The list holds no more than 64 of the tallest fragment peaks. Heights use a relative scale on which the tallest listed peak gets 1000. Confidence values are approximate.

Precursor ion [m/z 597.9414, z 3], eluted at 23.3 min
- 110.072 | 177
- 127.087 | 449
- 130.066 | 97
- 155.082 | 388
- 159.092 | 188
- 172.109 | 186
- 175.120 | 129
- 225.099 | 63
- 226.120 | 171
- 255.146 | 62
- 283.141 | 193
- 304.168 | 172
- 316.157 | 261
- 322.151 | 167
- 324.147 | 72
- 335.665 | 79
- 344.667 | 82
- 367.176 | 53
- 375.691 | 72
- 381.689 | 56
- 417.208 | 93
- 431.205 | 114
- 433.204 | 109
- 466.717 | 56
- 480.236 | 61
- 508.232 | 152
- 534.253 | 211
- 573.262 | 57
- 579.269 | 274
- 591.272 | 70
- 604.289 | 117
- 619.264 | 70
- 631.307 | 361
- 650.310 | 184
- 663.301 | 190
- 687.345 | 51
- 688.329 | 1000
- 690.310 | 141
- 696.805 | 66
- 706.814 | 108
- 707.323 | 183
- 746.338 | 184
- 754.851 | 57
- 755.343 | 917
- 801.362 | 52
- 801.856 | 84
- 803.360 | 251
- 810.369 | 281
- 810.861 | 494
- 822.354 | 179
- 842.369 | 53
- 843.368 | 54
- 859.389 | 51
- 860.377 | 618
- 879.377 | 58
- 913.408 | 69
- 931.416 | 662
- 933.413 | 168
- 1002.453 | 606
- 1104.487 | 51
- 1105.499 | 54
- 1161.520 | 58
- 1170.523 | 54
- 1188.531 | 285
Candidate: GPQPSHWAAGDGPTQ[Deamidated]ER
Estimated probability: 0.99
Modifications: deamidation on Q15
Calculated monoisotopic mass: 1790.7972 Da
Error: +2.9 ppm
Bond coverage: 14 of 16
Protein: Baculoviral IAP repeat-containing protein 7 (BIRC7, Q96CA5)
Position in protein: 13-29
Protein's organism: Homo sapiens
Precursor neutral mass: 1790.802 Da
Fragment matches:
- imm. H, 110.072
- a2, 127.087
- b2, 155.082
- imm. W, 159.092
- y1, 175.120
- int SH, 225.099
- int PQ, 226.120
- a3, 255.146
- b3, 283.141
- y5^2+, 316.157
- int PSH, 322.151
- int HW, 324.147
- y6-H2O^2+, 335.665
- y6^2+, 344.667
- b8^2+, 431.205
- y3, 433.204
- int PSHW, 508.232
- y4, 534.253
- int PSHWA, 579.269
- b6, 604.289
- y5, 631.307
- int PSHWAA, 650.310
- y12^2+, 663.301
- y6, 688.329
- y13^2+, 706.814
- y14-H2O^2+, 746.338
- y14^2+, 755.343
- y7, 803.360
- y15-H2O^2+, 810.369
- y15-NH3^2+, 810.861
- y8-H2O, 842.369
- y8-H2O isotope, 843.368
- y16-NH3^2+, 859.389
- y8, 860.377
- y9-H2O, 913.408
- y9, 931.416
- y10, 1002.453
- b11, 1104.487
- b11 isotope, 1105.499
- b12, 1161.520
- y11-H2O, 1170.523
- y11, 1188.531

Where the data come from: Organism(s): Homo sapiens. The enzyme used for digestion was trypsin. Fragmented by HCD.